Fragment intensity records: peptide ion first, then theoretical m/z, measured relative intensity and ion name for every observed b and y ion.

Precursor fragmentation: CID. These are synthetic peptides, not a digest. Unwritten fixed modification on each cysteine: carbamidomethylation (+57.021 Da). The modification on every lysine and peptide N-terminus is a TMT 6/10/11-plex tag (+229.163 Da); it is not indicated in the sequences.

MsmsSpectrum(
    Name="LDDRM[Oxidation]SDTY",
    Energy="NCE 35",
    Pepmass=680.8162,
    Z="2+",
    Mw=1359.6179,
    productMz=[283.129, 343.254, 365.208, 394.666, 398.156, 438.726, 452.179, 458.281, 482.242, 485.188, 509.693, 539.755, 573.308, 590.279, 632.223, 729.409, 788.324, 876.445, 903.351, 1018.378, 1078.504],
    intensity=[3, 6, 22, 1, 2, 3, 1, 72, 6, 1, 1, 100, 25, 18, 11, 29, 12, 1, 16, 2, 2],
    label=["y2", "b1", "b4(2+)", "y6(2+)", "y3", "b5(2+)", "y7(2+)", "b2", "b6(2+)", "y4", "y8(2+)", "b7(2+)", "b3", "b8(2+)", "y5", "b4", "y6", "b5", "y7", "y8", "b7"]
)

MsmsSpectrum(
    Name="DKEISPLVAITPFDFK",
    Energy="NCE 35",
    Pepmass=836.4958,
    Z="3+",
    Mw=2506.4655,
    productMz=[345.197, 376.276, 393.223, 416.252, 441.750, 472.794, 492.274, 516.310, 523.344, 584.334, 621.379, 633.868, 638.371, 670.913, 690.410, 702.455, 706.432, 738.937, 762.974, 782.453, 785.440, 813.498, 862.024, 882.492, 935.558, 944.582, 983.540, 993.072, 1031.614, 1066.606, 1096.624, 1167.661, 1241.751, 1266.729, 1340.819, 1411.856, 1524.940, 1625.988],
    intensity=[2, 15, 1, 2, 10, 1, 4, 3, 24, 3, 12, 2, 9, 31, 2, 2, 62, 3, 45, 5, 6, 100, 2, 52, 6, 1, 21, 8, 5, 3, 6, 7, 6, 2, 3, 3, 2, 4],
    label=["b1", "y1", "y4(2+)", "b3(2+)", "y5(2+)", "b4(2+)", "y6(2+)", "b5(2+)", "y2", "y8(2+)", "b7(2+)", "y9(2+)", "y3", "b8(2+)", "y10(2+)", "b2", "b9(2+)", "y11(2+)", "b10(2+)", "y12(2+)", "y4", "b11(2+)", "b12(2+)", "y5", "b13(2+)", "b4", "y6", "b14(2+)", "b5", "b15(2+)", "y7", "y8", "b7", "y9", "b8", "b9", "b10", "b11"]
)

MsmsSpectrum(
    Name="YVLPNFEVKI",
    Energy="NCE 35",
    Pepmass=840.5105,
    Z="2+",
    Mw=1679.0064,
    productMz=[393.234, 489.360, 489.795, 492.302, 538.321, 588.428, 594.863, 605.386, 702.439, 717.471, 774.963, 816.482, 864.539, 963.550, 978.582, 1075.635, 1092.593, 1188.719, 1191.661, 1287.787],
    intensity=[28, 11, 2, 48, 4, 13, 2, 52, 3, 9, 40, 9, 5, 4, 4, 100, 11, 23, 7, 17],
    label=["b1", "y2", "y6(2+)", "b2", "y7(2+)", "y3", "y8(2+)", "b3", "b4", "y4", "b9(2+)", "b5", "y5", "b6", "y6", "y7", "b7", "y8", "b8", "y9"]
)

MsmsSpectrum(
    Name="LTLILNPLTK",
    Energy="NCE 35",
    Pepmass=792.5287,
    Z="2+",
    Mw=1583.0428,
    productMz=[343.254, 376.276, 444.302, 457.797, 477.323, 514.339, 557.386, 570.881, 590.407, 621.405, 670.470, 687.460, 801.503, 897.597, 914.587, 1027.671, 1107.734, 1140.755, 1241.803],
    intensity=[12, 14, 4, 3, 8, 4, 13, 6, 9, 3, 32, 100, 14, 88, 14, 8, 4, 3, 12],
    label=["b1", "y1", "b2", "y6(2+)", "y2", "y7(2+)", "b3", "y8(2+)", "y3", "y9(2+)", "b4", "y4", "y5", "b6", "y6", "y7", "b8", "y8", "y9"]
)

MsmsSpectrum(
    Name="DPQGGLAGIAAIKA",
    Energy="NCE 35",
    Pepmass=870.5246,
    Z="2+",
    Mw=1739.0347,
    productMz=[345.197, 442.250, 447.313, 560.397, 570.308, 585.874, 627.330, 631.434, 649.903, 684.351, 698.430, 702.471, 797.435, 815.555, 826.001, 872.577, 925.494, 943.614, 1038.578, 1056.698, 1109.615, 1113.719, 1170.741, 1180.652, 1293.736, 1298.799, 1395.852],
    intensity=[39, 1, 23, 15, 9, 1, 7, 20, 1, 13, 18, 35, 32, 9, 100, 5, 15, 23, 22, 6, 16, 8, 20, 18, 14, 2, 59],
    label=["b1", "b2", "y2", "y3", "b3", "y11(2+)", "b4", "y4", "y12(2+)", "b5", "y13(2+)", "y5", "b6", "y6", "b13(2+)", "y7", "b8", "y8", "b9", "y9", "b10", "y10", "y11", "b11", "b12", "y12", "y13"]
)

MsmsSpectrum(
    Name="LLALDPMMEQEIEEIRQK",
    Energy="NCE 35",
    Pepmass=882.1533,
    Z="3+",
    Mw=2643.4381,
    productMz=[343.254, 376.276, 451.785, 456.338, 504.334, 527.375, 572.848, 640.460, 660.435, 701.399, 755.486, 765.920, 773.519, 831.440, 852.539, 902.562, 945.487, 983.580, 1003.000, 1031.605, 1059.542, 1095.061, 1114.620, 1135.092, 1144.689, 1151.603, 1273.731],
    intensity=[7, 12, 7, 10, 10, 10, 7, 7, 7, 5, 48, 7, 7, 10, 29, 5, 100, 5, 14, 5, 7, 19, 2, 2, 5, 21, 5],
    label=["b1", "y1", "y5(2+)", "b2", "y2", "b3", "y7(2+)", "b4", "y3", "y9(2+)", "b5", "y10(2+)", "y4", "y11(2+)", "b6", "y5", "y13(2+)", "b7", "y14(2+)", "y6", "y15(2+)", "y16(2+)", "b8", "b17(2+)", "y7", "y17(2+)", "y8"]
)

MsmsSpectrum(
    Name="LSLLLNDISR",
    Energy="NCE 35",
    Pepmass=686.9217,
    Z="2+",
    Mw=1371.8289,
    productMz=[262.151, 343.254, 375.235, 430.286, 472.282, 490.262, 515.798, 543.370, 604.305, 656.454, 717.389, 769.539, 830.473, 883.581, 943.557, 998.608, 1030.589, 1111.692, 1198.724],
    intensity=[2, 22, 69, 15, 2, 4, 4, 23, 10, 35, 15, 21, 19, 9, 13, 100, 47, 12, 9],
    label=["y2", "b1", "y3", "b2", "y8(2+)", "y4", "y9(2+)", "b3", "y5", "b4", "y6", "b5", "y7", "b6", "y8", "b7", "y9", "b8", "b9"]
)

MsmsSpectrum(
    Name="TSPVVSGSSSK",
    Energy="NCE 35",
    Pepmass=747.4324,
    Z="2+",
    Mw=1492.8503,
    productMz=[331.218, 376.276, 391.216, 418.250, 440.750, 463.308, 490.285, 515.303, 538.811, 550.340, 582.327, 614.371, 637.372, 694.393, 713.440, 781.425, 800.472, 857.493, 880.494, 944.525, 979.562, 1031.557, 1076.615, 1118.589, 1163.647],
    intensity=[30, 32, 3, 38, 2, 16, 9, 3, 6, 12, 7, 49, 20, 77, 52, 66, 27, 8, 43, 8, 6, 7, 100, 7, 39],
    label=["b1", "y1", "y6(2+)", "b2", "y7(2+)", "y2", "y8(2+)", "b3", "y9(2+)", "y3", "y10(2+)", "b4", "y4", "y5", "b5", "y6", "b6", "b7", "y7", "b8", "y8", "b9", "y9", "b10", "y10"]
)

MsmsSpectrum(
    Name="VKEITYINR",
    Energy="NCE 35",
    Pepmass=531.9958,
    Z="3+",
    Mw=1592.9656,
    productMz=[175.119, 329.239, 343.752, 402.246, 408.273, 464.815, 515.339, 565.309, 596.871, 633.374, 653.413, 666.357, 710.434, 779.441, 908.484],
    intensity=[12, 16, 12, 4, 69, 35, 35, 8, 61, 45, 65, 27, 100, 20, 6],
    label=["y1", "b1", "b2(2+)", "y3", "b3(2+)", "b4(2+)", "b5(2+)", "y4", "b6(2+)", "y8(2+)", "b7(2+)", "y5", "b8(2+)", "y6", "y7"]
)

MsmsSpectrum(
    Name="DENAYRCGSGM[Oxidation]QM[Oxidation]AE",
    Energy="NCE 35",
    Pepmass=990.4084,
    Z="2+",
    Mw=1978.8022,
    productMz=[345.197, 366.133, 474.240, 494.192, 569.761, 588.283, 598.272, 641.227, 659.320, 670.299, 698.248, 743.816, 753.792, 785.280, 807.846, 818.313, 822.383, 842.302, 881.363, 916.882, 978.484, 1002.333, 1138.515, 1158.434, 1195.536, 1282.568, 1321.497, 1339.590, 1392.534, 1486.625, 1506.577, 1614.684, 1635.620, 1761.719],
    intensity=[83, 6, 52, 6, 4, 38, 4, 10, 46, 10, 12, 15, 2, 8, 50, 17, 58, 12, 100, 71, 23, 8, 17, 19, 21, 21, 15, 15, 12, 12, 23, 4, 40, 10],
    label=["b1", "y3", "b2", "y4", "b7(2+)", "b3", "b8(2+)", "y5", "b4", "b10(2+)", "y6", "b11(2+)", "y13(2+)", "y7", "b12(2+)", "y14(2+)", "b5", "y8", "b13(2+)", "b14(2+)", "b6", "y9", "b7", "y10", "b8", "b9", "y11", "b10", "y12", "b11", "y13", "b12", "y14", "b13"]
)